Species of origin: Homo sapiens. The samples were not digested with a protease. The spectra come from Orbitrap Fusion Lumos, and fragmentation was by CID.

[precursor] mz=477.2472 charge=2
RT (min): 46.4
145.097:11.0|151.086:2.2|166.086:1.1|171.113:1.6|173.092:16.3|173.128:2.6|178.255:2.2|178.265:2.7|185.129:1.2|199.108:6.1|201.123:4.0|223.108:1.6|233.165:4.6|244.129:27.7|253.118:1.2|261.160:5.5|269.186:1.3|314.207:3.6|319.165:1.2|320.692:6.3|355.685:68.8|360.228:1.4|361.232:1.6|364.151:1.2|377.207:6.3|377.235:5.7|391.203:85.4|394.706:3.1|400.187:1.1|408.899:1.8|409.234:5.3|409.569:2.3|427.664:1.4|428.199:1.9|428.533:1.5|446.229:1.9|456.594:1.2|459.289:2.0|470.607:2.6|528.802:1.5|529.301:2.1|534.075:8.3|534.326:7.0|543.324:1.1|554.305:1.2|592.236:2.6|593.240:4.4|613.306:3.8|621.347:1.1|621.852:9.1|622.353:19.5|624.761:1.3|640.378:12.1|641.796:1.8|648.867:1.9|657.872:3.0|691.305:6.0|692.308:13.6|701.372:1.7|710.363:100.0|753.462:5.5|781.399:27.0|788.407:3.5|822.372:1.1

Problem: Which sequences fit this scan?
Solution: TAAPGRFSF (99%)

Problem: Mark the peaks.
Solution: a2 145.097; y1 166.086; b2 173.092; b3 244.129; y2 253.118; y6^2+ 355.685; y7^2+ 391.203; b8^2+ 394.706; y3 400.187; b6 554.305; y5 613.306; b7 701.372; y6 710.363; y7 781.399; b8 788.407